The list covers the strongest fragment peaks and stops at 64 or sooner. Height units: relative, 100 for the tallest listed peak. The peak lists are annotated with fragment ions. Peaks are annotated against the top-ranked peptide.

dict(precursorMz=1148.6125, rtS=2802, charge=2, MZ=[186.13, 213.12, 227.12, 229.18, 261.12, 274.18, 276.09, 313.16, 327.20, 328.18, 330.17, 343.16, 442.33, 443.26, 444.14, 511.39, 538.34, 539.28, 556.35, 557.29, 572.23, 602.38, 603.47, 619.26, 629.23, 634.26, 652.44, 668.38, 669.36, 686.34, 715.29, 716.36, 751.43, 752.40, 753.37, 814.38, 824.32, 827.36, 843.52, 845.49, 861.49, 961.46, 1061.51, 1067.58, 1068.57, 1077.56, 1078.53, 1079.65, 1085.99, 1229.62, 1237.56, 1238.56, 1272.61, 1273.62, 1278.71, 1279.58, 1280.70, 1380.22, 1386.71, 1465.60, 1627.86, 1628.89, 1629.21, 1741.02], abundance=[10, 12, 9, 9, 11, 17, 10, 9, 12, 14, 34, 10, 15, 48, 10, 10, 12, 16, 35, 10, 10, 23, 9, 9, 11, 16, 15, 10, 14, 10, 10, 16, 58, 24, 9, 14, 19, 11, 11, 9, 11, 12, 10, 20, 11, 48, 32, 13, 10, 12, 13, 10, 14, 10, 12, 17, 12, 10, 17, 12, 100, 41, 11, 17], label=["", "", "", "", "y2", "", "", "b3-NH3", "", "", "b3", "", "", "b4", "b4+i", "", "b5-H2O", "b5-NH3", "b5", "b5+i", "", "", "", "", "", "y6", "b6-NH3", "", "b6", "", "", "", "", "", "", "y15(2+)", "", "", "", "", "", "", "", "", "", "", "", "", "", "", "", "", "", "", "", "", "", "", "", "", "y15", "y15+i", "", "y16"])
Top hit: NSQIIIPQAVLDELQSQASNK
Reliability: 90%
Molecular formula: C98H166N28O35
Protein's organism: Nitrosopumilus maritimus
Order taken from the database: N1-Q3, P7-Q15, S16-S19, N20-K21

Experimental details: The origin of the sample is Nitrosopumilus maritimus SCM1. The study asks how growth temperature and iron availability interact to shape iron requirements and iron use efficiency in the marine ammonia-oxidizing archaeon Nitrosopumilus maritimus SCM1. Cultures were grown at 23, 27 and 32 °C under low-iron (250 nM) and high-iron (1.25 µM) conditions, and whole-cell proteomes were compared. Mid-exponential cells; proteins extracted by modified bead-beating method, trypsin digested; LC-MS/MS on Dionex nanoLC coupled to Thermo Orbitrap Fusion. Conditions of this sample: strain: SCM1; material: whole cells; medium: trace metal clean medium with 1 mM ammonia. Protease used: trypsin. Instrument used: Orbitrap Fusion. MS2 resolution: low (0.5 m/z tolerance).